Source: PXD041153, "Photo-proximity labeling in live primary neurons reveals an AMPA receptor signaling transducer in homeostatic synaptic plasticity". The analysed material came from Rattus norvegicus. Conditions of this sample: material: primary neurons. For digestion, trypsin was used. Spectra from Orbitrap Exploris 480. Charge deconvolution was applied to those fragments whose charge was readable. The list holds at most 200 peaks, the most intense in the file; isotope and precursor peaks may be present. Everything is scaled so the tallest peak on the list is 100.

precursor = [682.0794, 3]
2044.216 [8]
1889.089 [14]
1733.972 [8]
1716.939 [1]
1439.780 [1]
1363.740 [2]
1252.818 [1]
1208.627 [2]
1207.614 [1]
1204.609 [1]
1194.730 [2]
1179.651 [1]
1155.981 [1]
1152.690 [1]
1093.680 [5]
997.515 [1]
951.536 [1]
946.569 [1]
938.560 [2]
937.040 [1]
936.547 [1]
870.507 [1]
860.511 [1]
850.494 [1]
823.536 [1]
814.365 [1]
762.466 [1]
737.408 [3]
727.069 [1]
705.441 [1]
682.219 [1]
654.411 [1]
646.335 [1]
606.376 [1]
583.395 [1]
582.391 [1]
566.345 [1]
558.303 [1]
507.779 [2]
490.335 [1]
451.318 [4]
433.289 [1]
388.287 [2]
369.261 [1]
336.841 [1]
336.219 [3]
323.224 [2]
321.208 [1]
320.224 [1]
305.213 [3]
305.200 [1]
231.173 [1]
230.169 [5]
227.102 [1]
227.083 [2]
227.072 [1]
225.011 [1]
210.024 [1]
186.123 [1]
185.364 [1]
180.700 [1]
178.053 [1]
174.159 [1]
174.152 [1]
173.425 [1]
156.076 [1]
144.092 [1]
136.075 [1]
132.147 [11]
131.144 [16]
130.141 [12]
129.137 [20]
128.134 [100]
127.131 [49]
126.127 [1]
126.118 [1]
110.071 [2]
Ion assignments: y1 +K[TMTpro] (451.318), y2 +D (566.345), y4 +GN (737.408), y5 +L (850.494), y6 +T (951.536), y8 +LD (1179.651), b1 2+ +[TMTpro]-K[TMTpro] (369.261), b2 2+ +Q (433.289), b4 +LD (1093.680), b5 +T (1194.730), b6 2+ +L (654.411), p (2044.216), tag ion (305.213), reporter ion (126.118), reporter ion (126.127), reporter ion (127.131), reporter ion (128.134), reporter ion (129.137), reporter ion (130.141), reporter ion (131.144), reporter ion (132.147)
Suggested sequence: [TMTpro]-K[TMTpro]QLDTLGNDK[TMTpro] - very strong
Modified residues: a TMTpro tag on the N-terminus, a TMTpro tag on K1 and a TMTpro tag on K10; Chemical formula: C71[13C]21H157N17[15N]6O27; Explained intensity: 78%; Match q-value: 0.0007; Precursor neutral mass: 2043.216 Da